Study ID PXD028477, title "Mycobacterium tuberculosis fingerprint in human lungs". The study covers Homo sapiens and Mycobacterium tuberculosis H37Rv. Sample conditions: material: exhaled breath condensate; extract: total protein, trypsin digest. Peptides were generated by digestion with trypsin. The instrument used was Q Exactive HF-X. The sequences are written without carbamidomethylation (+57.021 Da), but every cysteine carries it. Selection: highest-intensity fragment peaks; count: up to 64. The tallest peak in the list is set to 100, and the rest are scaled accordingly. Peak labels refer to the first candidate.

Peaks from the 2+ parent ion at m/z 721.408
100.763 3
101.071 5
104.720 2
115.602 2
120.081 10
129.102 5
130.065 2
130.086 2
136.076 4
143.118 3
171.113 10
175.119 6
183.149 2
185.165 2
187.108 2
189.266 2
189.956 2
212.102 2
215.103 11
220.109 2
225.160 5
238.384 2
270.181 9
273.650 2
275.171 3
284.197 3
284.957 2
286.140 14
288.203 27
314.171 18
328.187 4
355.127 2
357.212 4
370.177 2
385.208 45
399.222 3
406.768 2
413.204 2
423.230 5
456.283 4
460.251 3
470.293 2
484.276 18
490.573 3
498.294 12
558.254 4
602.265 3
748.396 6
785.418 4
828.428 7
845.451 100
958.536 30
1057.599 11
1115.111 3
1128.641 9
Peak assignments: {"175.119": "y_1+ +R", "288.203": "y_2+ +L", "748.396": "y_6+", "845.451": "y_7+ +P", "423.230": "y_7++", "958.536": "y_8+ +I", "1057.599": "y_9+ +V", "1128.641": "y_10+ +A", "215.103": "b_2+ +VD", "314.171": "b_3+ +V", "385.208": "b_4+ +A", "484.276": "b_5+ +V", "828.428": "y_7-NH3+", "187.108": "a_2+", "357.212": "a_4+", "456.283": "a_5+", "143.118": "internal-VA-CO", "171.113": "internal-VA", "270.181": "internal-VAV", "284.197": "internal-AVI", "286.140": "internal-DVA", "558.254": "internal-PPFTD", "120.081": "immonium F"}
Putative peptide: VDVAVIPPFTDLR - 99%
Modified residues: none | Formula: C67H108N16O19 | Monoisotopic mass: 1440.7977 Da | Bonds covered: 8 of 12 | From protein: Triosephosphate isomerase (tpiA, P9WG43) | Protein's organism: Mycobacterium tuberculosis | Precursor neutral mass: 1440.801 Da | Residues the ladder does not order: V1-D2, P8-D11